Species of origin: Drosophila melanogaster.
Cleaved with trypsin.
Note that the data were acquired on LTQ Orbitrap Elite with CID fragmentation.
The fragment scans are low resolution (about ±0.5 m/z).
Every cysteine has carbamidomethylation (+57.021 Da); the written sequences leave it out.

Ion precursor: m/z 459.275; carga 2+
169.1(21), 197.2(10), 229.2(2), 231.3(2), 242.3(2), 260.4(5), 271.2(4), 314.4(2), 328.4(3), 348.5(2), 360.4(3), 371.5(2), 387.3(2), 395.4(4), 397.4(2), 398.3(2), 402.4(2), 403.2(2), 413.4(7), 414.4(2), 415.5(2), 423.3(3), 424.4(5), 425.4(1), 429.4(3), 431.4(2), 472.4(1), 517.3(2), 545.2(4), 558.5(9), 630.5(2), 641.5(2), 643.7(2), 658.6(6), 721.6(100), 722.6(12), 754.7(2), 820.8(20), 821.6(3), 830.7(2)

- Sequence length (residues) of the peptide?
  8 residues long.

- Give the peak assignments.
  260.4: y2 +LK, 558.5: y5 +NAI, 721.6: y6 +Y, 820.8: y7 +V, 197.2: b2 +PV, 360.4: b3 +Y, 658.6: b6 +NAI, 641.5: b6-NH3, 169.1: a2, 630.5: a6, 722.6: y6 isotope, 821.6: y7 isotope

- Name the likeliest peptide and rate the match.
  1) PVYNAILK (confidence 98%)

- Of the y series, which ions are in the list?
  y2, y5, y6 and y7.

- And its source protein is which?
  U5 small nuclear ribonucleoprotein 200 kDa helicase (Brr2, Q9VUV9), residues 1544 to 1551.